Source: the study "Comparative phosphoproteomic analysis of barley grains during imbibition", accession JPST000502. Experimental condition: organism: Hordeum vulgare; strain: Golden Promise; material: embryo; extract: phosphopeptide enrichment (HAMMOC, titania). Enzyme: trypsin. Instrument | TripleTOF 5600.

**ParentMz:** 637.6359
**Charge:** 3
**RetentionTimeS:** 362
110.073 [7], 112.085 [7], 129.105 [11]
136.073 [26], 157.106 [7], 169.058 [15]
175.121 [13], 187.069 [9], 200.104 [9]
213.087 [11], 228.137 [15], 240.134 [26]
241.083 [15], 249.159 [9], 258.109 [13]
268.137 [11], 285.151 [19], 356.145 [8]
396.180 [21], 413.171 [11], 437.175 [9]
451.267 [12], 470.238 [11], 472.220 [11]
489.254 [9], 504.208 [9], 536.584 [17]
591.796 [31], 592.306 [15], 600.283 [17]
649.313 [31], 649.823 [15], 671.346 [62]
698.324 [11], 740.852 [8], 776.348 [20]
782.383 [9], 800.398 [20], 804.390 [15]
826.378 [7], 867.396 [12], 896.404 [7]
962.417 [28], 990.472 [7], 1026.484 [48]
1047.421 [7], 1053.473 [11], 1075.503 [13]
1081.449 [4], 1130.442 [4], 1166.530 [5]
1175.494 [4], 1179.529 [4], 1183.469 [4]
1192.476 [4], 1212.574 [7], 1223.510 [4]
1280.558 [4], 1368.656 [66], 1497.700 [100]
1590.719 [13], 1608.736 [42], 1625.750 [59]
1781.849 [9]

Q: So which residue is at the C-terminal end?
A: Arginine (R)

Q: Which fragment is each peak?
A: 175.121: y1 +R, 451.267: y3 +YI, 671.346: y5 +GY, 800.398: y6 +E, 1026.484: y8 +PE, 591.796: y9++ +R, 649.313: y10++ +D, 1368.656: y11 +A, 1497.700: y12 +E, 1625.750: y13 +Q, 1781.849: y15 +GV, 187.069: b2 +EG, 782.383: y6-H2O, 740.852: y12-NH3++, 1608.736: y13-NH3, 804.390: y13-H2O++, 169.058: b2-H2O, 396.180: b4-H2O, 867.396: b8-H2O, 1223.510: b11-NH3, 1280.558: b12-NH3, 258.109: QE internal, 356.145: PEE internal, 136.073: Imm-Y

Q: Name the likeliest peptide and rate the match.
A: EGVQEADRPEEGYYIR, probability 0.99

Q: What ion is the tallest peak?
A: m/z: 1497.700 | Ion: y12 | Description: the last 12 residues (EADRPEEGYYIR), charge 1+

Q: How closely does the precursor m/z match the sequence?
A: The calculated m/z equals 637.6341; accordingly, the error equals +2.7 ppm.

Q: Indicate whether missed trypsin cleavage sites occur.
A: Missed sites: 0.

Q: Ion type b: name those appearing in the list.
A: b2.